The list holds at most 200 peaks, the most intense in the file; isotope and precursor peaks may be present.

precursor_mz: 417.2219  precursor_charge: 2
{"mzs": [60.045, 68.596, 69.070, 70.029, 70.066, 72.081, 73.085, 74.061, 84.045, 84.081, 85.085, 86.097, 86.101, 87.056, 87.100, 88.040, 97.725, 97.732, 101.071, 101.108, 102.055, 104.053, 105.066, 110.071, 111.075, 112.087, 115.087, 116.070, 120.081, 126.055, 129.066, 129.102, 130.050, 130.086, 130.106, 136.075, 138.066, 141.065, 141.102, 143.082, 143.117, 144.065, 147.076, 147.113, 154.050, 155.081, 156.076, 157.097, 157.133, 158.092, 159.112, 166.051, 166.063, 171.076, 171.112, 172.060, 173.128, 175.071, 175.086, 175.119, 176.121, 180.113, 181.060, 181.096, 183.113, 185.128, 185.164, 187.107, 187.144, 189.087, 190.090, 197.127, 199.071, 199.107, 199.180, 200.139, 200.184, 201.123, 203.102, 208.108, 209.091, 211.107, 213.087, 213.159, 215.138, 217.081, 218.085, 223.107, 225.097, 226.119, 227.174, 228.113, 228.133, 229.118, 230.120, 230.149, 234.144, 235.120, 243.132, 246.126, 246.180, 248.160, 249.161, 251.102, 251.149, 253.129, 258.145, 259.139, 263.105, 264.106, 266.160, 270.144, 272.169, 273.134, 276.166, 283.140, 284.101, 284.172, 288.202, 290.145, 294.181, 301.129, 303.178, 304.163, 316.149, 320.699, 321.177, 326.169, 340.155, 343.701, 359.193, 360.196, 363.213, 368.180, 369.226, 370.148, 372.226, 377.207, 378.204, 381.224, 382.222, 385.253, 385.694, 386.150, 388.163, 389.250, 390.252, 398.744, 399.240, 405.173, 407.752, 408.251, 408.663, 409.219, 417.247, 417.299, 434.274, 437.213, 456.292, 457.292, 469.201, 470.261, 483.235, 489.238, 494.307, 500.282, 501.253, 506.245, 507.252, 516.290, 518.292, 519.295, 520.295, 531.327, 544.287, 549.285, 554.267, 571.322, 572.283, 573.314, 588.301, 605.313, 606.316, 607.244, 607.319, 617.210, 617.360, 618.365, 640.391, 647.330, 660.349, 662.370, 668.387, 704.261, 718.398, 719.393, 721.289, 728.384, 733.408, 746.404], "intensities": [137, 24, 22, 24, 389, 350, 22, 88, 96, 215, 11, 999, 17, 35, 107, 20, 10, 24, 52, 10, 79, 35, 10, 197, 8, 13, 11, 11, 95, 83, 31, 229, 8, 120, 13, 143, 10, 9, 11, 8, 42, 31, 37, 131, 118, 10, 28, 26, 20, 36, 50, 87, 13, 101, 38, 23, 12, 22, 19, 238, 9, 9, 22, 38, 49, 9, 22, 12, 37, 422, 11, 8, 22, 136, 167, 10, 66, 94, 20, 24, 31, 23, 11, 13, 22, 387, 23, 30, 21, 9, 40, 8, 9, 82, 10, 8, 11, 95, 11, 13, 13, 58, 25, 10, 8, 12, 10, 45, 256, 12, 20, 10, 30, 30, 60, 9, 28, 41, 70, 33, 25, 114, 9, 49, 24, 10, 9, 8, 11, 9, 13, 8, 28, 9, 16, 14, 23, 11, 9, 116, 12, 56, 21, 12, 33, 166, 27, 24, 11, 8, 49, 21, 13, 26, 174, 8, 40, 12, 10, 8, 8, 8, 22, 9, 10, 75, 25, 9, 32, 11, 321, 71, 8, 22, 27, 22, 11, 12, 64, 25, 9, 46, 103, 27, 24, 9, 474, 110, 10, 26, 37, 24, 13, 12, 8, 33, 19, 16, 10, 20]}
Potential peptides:
1. SEVELTR, high
Monoisotopic mass: 832.4290 Da; Error: +0.2 ppm; Intensity explained: 44%; Bonds covered: 6 of 6; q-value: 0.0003; Neutral mass: 832.429 Da
Matched peaks:
60.05 a1
72.08 V immonium
73.09 V immonium 13C
74.06 T immonium
84.05 E-H2O immonium
86.10 L/I immonium
87.10 L/I immonium 13C
102.06 E immonium
112.09 R-NH3 immonium
158.09 y1-NH3
175.12 y1
176.12 y1 13C
187.14 internal LT-CO
189.09 a2
190.09 a2 13C
197.13 internal LT-H2O
199.07 b2-H2O
201.12 internal EV-CO
211.11 internal EV-H2O
215.14 internal LT
217.08 b2
218.09 b2 13C
229.12 internal EV
230.12 internal EV 13C
243.13 internal EL
259.14 y2-NH3
276.17 y2
316.15 b3
372.23 y3-NH3
389.25 y3
390.25 y3 13C
500.28 y4-H2O
518.29 y4
519.30 y4 13C
520.30 y4 13C2
617.36 y5
618.37 y5 13C
746.40 y6

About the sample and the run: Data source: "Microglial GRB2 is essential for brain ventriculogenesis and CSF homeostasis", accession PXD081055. Sample source (organism): Mus musculus. Cleaved with trypsin. Fragment spectra were generated by HCD and measured on Q Exactive Plus.